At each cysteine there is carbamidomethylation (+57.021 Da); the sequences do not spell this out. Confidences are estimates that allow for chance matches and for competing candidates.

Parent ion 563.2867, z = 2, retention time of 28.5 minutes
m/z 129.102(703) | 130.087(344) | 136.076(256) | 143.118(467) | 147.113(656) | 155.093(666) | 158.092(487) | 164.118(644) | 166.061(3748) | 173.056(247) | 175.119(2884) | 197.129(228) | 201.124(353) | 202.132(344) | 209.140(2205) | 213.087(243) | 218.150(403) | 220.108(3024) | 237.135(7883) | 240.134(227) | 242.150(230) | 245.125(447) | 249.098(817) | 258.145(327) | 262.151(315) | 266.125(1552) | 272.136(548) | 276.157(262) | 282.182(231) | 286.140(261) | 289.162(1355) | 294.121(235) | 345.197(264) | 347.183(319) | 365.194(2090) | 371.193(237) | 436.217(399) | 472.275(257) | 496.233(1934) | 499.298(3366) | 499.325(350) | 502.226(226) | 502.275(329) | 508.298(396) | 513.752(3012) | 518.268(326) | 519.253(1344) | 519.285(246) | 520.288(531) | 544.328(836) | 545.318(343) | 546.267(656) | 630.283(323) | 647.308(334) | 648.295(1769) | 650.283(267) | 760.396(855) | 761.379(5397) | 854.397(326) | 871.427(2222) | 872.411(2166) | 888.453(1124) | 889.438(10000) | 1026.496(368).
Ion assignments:
y1: 175.12
y2: 289.16
y4: 519.25
y5: 648.30
y6: 761.38
y7: 889.44
y8: 1026.50
y8 2+: 513.75
b2: 237.14
b3: 365.19
y1-NH3: 158.09
y2-NH3: 272.14
y4-NH3: 502.23
y5-H2O: 630.28
y7-H2O: 871.43
y7-NH3: 872.41
y7-H2O 2+: 436.22
b3-H2O: 347.18
a2: 209.14
QL internal: 242.15
HQ internal: 266.13
QLE internal: 371.19
Assignment: VHQLETQ[+0.9840]NR
ID confidence: 0.98
Other candidates: none
Modifications: deamidation on Q7
Molecular formula: C46H76N16O17
Matched intensity: 63%
Backbone bonds with an ion: 7 of 8
From protein: Alpha-internexin (INA, Q16352)
Residues: 112-120
Precursor neutral mass: 1124.559 Da
Residues whose order the peaks leave open: T6-Q7

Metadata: The origin of the sample is Homo sapiens. Sample details: clinical group: histologically normal; time: fetal; material: brain; extract: basic reversed-phase peptide fractionation; method: basic reversed-phase fractionation, LTQ Orbitrap Elite; fraction: 22. Digested with trypsin. Ions fragmented via HCD.